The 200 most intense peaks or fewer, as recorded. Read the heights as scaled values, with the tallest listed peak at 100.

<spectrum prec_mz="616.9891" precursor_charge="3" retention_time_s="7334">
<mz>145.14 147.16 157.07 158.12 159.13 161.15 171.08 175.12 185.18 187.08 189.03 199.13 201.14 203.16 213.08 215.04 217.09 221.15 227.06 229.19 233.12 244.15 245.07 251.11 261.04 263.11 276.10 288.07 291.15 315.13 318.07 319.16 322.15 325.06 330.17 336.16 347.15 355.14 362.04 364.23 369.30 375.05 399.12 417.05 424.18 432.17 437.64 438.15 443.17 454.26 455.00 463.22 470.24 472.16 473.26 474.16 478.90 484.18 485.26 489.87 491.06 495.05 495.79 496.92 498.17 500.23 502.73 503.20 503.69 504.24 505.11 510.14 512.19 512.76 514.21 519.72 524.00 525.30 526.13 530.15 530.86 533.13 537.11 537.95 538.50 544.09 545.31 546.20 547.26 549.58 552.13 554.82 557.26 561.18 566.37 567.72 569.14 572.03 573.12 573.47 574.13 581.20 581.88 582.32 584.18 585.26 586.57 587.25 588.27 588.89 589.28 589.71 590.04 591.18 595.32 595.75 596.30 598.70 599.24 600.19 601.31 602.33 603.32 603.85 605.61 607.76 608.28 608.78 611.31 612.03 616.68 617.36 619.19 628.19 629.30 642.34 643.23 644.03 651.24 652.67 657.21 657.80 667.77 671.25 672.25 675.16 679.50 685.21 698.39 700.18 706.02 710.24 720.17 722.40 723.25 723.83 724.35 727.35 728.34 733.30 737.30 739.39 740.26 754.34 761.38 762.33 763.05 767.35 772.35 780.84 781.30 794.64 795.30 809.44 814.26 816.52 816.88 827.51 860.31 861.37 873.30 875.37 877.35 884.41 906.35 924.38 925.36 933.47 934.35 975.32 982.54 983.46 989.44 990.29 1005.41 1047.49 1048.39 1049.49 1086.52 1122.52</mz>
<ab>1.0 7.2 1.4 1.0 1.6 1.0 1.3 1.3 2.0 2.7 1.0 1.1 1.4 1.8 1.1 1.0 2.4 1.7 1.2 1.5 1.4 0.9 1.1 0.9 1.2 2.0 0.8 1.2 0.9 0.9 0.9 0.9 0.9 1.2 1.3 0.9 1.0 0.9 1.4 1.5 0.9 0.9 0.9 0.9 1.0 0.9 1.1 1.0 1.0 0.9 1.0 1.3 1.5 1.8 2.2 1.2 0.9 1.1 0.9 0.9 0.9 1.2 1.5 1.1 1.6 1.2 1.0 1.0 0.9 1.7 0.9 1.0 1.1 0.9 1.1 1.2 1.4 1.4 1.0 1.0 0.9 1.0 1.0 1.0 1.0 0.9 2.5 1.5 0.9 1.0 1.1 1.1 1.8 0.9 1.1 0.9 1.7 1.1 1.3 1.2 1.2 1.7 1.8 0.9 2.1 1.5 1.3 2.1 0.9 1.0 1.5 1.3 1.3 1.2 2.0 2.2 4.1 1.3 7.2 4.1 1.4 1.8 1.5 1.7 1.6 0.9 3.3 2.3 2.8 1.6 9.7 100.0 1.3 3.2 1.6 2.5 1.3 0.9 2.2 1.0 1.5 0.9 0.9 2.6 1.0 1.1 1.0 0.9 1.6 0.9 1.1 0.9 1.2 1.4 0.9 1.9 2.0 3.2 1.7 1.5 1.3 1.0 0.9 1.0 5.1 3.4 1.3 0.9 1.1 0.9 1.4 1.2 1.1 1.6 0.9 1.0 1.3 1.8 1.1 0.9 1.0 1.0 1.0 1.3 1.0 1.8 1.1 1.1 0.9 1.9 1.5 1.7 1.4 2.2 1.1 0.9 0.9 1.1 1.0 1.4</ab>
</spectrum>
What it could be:
1. RPFGVAVM(ox)DVTDIIN(deam)GK: very likely
Modifications: oxidation on M8 and deamidation on N15 | Molecular formula: C81H133N21O26S | Bond coverage: 9 of 16 | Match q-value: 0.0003 | Precursor neutral mass: 1847.945 Da | Residues the ladder does not order: R1-V5, M8-D9, I14-G16
Peak annotations: 147.16 y1, 432.17 y4, 545.31 y5, 557.26 b5, 595.75 b11²⁺, 628.19 b6, 629.30 b6 M+1, 727.35 b7, 728.34 b7 M+1, 761.38 y7, 989.44 b9, 1122.52 y10

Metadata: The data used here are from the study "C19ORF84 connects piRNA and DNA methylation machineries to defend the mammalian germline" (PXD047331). The sample was prepared from Mus musculus. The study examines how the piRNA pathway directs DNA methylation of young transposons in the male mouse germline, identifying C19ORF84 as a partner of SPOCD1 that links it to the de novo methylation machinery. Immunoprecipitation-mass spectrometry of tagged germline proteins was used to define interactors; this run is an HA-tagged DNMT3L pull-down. The enzyme used for digestion was trypsin. Acquisition: HCD on Orbitrap Fusion Lumos. Low-resolution MS/MS; allow 0.5 m/z on fragment masses.